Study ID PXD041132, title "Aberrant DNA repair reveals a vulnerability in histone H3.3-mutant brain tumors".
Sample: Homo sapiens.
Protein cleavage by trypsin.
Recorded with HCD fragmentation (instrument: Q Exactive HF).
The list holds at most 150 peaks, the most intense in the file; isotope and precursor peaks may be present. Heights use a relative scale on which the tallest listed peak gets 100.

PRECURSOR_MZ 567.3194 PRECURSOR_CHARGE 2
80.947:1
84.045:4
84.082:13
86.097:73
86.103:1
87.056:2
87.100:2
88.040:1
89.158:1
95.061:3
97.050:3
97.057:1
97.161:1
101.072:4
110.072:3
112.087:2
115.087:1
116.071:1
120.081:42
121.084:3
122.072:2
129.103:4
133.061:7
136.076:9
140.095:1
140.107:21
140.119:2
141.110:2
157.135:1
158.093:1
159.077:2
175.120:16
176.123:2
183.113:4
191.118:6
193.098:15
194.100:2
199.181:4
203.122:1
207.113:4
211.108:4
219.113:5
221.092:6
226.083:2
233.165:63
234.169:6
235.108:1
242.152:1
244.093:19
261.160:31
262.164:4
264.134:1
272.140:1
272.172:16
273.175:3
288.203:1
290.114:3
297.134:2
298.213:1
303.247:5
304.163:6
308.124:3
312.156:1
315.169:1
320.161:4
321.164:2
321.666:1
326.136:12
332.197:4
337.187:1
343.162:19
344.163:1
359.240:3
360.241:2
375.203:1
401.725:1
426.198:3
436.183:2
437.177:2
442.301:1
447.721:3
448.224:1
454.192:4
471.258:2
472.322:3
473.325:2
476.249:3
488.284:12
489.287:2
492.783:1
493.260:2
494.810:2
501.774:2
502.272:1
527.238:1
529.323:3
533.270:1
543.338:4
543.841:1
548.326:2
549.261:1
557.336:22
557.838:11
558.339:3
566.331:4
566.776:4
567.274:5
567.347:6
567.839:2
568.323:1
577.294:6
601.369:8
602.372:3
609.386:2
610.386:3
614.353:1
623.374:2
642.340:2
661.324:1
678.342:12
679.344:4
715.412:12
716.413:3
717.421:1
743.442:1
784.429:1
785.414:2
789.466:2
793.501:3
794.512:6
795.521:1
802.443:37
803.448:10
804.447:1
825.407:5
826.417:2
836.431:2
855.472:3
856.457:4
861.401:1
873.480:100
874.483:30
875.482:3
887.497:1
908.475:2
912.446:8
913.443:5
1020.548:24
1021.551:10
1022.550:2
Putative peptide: IFASNLK[+56.0262]ER (0.90)
Precursor mass error: +0.2 ppm
Intensity explained: 58%
Protein match: Bystin (BYSL, Q13895)
Residues: 236-244
Residues the ladder does not order: none
What each peak is: 175.120 = y1; 304.163 = y2; 488.284 = y3; 601.369 = y4; 715.412 = y5; 802.443 = y6; 401.725 = y6^2; 873.480 = y7; 1020.548 = y8; 261.160 = b2; 332.197 = b3; 533.270 = b5; 158.093 = y1-NH3; 471.258 = y3-NH3; 784.429 = y6-H2O; 785.414 = y6-NH3; 855.472 = y7-H2O; 856.457 = y7-NH3; 501.774 = y8-H2O^2; 233.165 = a2; 159.077 = AS internal; 191.118 = FA-CO internal; 219.113 = FA internal; 298.213 = LK[+56.0262] internal; 315.169 = SNL internal; 84.045 = imm E-H2O; 86.097 = imm L/I; 87.056 = imm N; 112.087 = imm R-NH3; 120.081 = imm F; 87.100 = imm L/I isotope; 121.084 = imm F isotope; 176.123 = y1 isotope; 234.169 = a2 isotope; 262.164 = b2 isotope; 489.287 = y3 isotope; 502.272 = y8-H2O^2 isotope; 602.372 = y4 isotope; 716.413 = y5 isotope; 717.421 = y5 2nd isotope; 803.448 = y6 isotope; 804.447 = y6 2nd isotope; 874.483 = y7 isotope; 875.482 = y7 2nd isotope; 1021.551 = y8 isotope; 1022.550 = y8 2nd isotope